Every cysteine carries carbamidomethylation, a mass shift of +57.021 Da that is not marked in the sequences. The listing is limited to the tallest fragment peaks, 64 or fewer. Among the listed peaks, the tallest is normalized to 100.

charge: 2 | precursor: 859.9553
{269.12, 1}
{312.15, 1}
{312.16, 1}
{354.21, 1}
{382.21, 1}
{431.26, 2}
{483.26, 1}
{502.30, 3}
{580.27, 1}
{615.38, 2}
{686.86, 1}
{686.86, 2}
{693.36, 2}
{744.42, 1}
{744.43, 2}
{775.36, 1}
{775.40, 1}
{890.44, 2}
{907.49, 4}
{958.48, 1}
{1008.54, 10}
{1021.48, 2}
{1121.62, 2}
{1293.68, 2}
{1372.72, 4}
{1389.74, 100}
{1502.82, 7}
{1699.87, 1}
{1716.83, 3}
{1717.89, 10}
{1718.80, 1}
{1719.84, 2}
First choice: ESIPGNITYELAGLNK [0.99]
Elemental formula: C76H123N19O26; Precursor error: +4.3 ppm; Share of listed intensity explained: 81%; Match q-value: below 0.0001; Observed mass: 1717.896 Da
Peak annotations: int PGN (269.12), b3-18 (312.16), int IPGN (382.21), y4 (431.26), int PGNIT (483.26), y5 (502.30), b6-18 (580.27), y6 (615.38), y13-17^2 (686.86), b7-18 (693.36), y7 (744.42), y8 (907.49), y9 (1008.54), y10 (1121.62), y13-17 (1372.72), y13 (1389.74), y14 (1502.82)

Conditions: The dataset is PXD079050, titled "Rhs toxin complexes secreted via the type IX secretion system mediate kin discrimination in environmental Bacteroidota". Source species: Chryseobacterium nematophagum. Recorded for this sample: material: culture supernatant (secreted proteins); time: overnight culture; extract: TCA precipitation. Cleaved with trypsin. The instrument used was timsTOF HT.